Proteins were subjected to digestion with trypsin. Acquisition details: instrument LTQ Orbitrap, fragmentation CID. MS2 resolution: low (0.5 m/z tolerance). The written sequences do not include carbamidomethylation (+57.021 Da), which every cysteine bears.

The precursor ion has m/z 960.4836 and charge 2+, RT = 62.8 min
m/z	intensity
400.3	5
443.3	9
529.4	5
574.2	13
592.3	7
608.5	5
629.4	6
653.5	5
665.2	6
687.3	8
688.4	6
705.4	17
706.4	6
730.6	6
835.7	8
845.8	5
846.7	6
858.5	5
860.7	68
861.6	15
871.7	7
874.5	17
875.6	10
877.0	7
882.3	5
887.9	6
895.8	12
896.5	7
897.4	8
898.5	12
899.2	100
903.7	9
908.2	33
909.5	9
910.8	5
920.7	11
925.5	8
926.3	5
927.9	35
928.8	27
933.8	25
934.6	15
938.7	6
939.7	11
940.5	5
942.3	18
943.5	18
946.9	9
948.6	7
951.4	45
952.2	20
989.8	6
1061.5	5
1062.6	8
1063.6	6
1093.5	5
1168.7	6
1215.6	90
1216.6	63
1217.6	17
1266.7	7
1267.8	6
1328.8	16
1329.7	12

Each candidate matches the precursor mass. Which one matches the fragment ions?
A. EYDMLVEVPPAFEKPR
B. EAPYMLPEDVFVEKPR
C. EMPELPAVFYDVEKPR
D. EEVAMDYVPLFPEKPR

EAPYMLPEDVFVEKPR, labeled B. Matched b and y fragment ions: 3 for A, 13 for B, 3 for C and 3 for D.

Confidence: 99%
Fragment annotation:
400.3 y3+
529.4 y4+
874.5 y7+
989.8 y8+
1215.6 y10+
608.5 y10++
1328.8 y11+
730.6 y12++
860.7 y14++
895.8 y15++
592.3 b5+
705.4 b6+
443.3 b4-H2O+
574.2 b5-H2O+
687.3 b6-H2O+
951.4 precursor-H2O++
706.4 b6+ 13C
875.6 y7+ 13C
1216.6 y10+ 13C
1329.7 y11+ 13C